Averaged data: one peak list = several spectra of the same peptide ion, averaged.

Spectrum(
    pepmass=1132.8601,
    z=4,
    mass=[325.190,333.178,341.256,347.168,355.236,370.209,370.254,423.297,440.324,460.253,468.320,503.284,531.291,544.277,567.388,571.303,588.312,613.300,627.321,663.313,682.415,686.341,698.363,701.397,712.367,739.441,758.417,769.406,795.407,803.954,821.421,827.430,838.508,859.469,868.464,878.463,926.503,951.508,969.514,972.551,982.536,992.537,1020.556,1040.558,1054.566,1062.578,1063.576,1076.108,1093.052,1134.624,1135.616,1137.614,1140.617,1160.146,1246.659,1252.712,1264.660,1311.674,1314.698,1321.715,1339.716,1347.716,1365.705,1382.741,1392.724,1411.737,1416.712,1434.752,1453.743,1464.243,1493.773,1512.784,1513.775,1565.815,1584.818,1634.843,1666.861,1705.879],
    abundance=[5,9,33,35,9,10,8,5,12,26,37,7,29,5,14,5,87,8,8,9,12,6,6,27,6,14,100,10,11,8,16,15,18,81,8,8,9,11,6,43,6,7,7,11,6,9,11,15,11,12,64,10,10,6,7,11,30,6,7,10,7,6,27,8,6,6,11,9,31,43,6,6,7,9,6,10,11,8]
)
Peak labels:
- y8, 758.417
- y6, 588.312
- y9, 859.469
- y11, 1135.616
- y10, 972.551
- b5, 468.320
- y3, 347.168
- y12, 1264.660
- y5, 531.291
- y7, 701.397
- y13, 1365.705
- y4, 460.253
- b9, 838.508
- b21^2, 1076.108
- b8, 739.441
- b6, 567.388
- b7, 682.415
- a5, 440.324
- y16, 1666.861
- b11, 1040.558
- b13, 1252.712
- y15, 1565.815
- internal-LGAL, 355.236
- internal-PAPEFA, 613.300
- b23^2, 1160.146
- internal-PEFAV, 544.277
Match: VVGIVVDGVSDVLSLTAEQIRPAPEFAVTLSTEYLTGLGALGDR (almost certain)
Modified residues: none
Cleavages seen: 22 of 43
Protein: Chemotaxis protein CheW (cheW, P0A964)
Position in protein: 97-140

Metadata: The origin of the sample is Escherichia coli. The technique used to fragment the peptides was HCD.